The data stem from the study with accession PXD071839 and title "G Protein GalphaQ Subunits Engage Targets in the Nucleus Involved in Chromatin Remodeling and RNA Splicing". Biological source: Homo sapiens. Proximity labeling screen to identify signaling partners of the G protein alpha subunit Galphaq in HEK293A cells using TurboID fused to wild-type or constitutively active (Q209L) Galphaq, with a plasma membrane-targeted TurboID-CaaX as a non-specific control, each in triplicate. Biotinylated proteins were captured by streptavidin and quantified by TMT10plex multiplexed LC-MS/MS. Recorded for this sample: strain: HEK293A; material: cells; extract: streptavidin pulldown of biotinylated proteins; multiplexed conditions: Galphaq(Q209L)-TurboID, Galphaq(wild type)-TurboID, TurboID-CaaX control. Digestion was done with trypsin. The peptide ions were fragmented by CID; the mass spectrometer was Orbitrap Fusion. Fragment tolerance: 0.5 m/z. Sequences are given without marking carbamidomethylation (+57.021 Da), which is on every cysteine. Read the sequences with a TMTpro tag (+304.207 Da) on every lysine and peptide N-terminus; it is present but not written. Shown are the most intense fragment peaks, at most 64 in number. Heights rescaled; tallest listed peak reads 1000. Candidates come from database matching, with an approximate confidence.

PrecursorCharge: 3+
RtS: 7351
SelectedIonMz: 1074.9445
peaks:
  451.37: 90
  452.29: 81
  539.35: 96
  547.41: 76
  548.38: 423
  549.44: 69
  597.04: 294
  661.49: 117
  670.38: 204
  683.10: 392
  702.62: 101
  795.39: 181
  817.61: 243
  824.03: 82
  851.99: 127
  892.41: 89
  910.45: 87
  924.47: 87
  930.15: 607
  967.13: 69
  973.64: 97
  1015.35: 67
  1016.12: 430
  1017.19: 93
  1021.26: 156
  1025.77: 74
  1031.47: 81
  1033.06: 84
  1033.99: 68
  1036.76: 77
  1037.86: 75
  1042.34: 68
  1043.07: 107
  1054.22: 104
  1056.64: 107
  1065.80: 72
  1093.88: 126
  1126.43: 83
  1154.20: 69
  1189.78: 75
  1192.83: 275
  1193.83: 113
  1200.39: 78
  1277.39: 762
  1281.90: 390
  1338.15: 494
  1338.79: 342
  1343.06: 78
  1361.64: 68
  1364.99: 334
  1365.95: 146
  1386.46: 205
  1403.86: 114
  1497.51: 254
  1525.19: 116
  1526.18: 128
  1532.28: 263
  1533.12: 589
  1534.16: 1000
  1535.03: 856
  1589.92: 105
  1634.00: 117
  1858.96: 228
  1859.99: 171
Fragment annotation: {"451.37": "y1", "548.38": "y2", "661.49": "y3", "1093.88": "y4", "547.41": "y4++", "1192.83": "y5", "597.04": "y5++", "1364.99": "y7", "683.10": "y7++", "1634.00": "y10", "817.61": "y10++", "910.45": "y12++", "1200.39": "y14++", "1277.39": "y16++", "851.99": "y16+++", "1343.06": "y17++", "1386.46": "y18++", "539.35": "b2", "670.38": "b3", "1403.86": "b7", "702.62": "b7++", "1589.92": "b9", "795.39": "b9++", "824.03": "b10++", "1858.96": "b12", "930.15": "b12++", "1016.12": "b14++", "1065.80": "b15++", "1281.90": "b16++", "1338.15": "b17++", "1056.64": "b15-H2O++", "549.44": "y2 iso1", "1193.83": "y5 iso1", "1365.95": "y7 iso1", "1859.99": "b12 iso1"}
Hits: {"FSMPGFKGEGPDGDVKLPK": "very high, 99%"}
Mods: only the fixed ones
Precursor error: -4.6 ppm
Intensity explained: 59%
Bond coverage: 13 of 18
Species: Homo sapiens
Measured neutral mass: 3221.812 Da